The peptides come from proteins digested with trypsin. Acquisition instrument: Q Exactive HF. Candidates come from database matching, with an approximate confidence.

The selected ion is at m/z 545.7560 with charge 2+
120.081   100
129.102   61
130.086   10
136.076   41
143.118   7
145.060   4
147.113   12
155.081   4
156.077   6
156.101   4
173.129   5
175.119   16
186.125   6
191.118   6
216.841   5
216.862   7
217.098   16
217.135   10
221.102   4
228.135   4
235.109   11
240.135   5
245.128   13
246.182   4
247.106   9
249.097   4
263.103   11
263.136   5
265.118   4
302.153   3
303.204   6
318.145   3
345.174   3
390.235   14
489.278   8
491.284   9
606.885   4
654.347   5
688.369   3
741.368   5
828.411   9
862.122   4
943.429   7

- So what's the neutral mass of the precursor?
  1089.497 Da, where the mass equals 2 times (m/z − 1.00728).

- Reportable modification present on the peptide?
  No reportable modification.

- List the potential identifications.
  {"FDSSYASSVK": "99%"}

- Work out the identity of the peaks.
  120.08 imm. F | 129.10 y_1-H2O | 136.08 imm. Y | 147.11 y_1 | 263.10 b_2 | 235.11 a_2 | 130.09 y_1-NH3 | 828.41 y_8 | 491.28 y_5 | 654.35 y_6 | 246.18 y_2

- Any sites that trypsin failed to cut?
  There are none.

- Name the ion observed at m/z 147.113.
  m/z 147.113 is identified as y_1, representing the last residue (K), charge 1+.